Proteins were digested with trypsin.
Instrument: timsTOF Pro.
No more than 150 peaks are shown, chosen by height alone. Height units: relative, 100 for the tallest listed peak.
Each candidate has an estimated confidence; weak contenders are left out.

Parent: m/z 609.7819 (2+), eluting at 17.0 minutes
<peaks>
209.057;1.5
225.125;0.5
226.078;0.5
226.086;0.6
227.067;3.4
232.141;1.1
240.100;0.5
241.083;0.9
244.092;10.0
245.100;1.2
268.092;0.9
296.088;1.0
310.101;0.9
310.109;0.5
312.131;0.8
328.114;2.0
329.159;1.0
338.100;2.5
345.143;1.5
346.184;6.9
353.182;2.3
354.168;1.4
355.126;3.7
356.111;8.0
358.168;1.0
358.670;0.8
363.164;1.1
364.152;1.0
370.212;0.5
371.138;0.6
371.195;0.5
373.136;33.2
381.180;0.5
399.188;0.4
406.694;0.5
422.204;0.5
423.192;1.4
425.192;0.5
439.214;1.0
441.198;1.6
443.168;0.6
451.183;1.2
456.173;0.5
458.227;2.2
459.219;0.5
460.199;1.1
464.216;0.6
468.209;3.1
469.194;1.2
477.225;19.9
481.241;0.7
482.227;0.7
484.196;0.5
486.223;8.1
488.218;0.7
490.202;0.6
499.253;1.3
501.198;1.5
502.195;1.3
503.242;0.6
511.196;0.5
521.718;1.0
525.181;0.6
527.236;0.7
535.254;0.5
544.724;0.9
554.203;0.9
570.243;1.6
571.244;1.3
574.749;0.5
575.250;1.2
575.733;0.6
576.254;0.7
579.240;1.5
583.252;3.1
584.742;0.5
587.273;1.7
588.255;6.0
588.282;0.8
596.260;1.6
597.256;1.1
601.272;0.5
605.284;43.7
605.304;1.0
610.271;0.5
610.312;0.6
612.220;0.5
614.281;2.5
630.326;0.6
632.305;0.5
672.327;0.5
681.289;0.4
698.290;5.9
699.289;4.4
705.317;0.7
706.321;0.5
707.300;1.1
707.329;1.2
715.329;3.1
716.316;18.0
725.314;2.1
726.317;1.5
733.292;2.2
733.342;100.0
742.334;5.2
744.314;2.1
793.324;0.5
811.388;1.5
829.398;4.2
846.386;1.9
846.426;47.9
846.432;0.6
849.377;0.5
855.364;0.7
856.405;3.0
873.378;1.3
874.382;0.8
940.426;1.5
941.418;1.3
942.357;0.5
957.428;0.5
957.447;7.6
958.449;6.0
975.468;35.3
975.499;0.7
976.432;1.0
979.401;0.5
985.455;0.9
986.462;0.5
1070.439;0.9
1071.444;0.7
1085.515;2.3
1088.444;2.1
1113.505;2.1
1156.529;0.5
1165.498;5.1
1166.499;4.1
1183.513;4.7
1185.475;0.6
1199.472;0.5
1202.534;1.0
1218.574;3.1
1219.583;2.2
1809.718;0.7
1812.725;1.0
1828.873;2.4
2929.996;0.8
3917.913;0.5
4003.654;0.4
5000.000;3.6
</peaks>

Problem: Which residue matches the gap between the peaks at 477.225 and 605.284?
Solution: It works out to 128.059, which fits glutamine (Q) (residue mass 128.059).

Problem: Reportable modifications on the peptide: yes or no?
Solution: No.

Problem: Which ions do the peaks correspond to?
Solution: y2 = 232.141, y3 = 346.184, y4 = 477.225, y5 = 605.284, y6 = 733.342, y7 = 846.426, y8 = 975.468, b2 = 244.092, b3 = 373.136, b4 = 486.223, b5 = 614.281, b6 = 742.334, b7 = 873.378, y3-17 = 329.159, y4-17 = 460.199, y5-17 = 588.255, y6-17 = 716.316, y7-17 = 829.398, y9-18 = 1085.515, b2-17 = 227.067, b3-18 = 355.126, b3-17 = 356.111, b4-18 = 468.209, b4-17 = 469.194, b5-17 = 597.256, b6-17 = 725.314, b7-18 = 855.364, a3 = 345.143, a4 = 458.227, prec-17^2 = 601.272, internal QEI-18 = 353.182, internal IQQ = 370.212, internal QEI = 371.195, internal QEIQ = 499.253, b6-17 13C = 726.317, b7 13C = 874.382

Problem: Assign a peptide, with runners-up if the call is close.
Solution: DQEIQQMNGR (99%)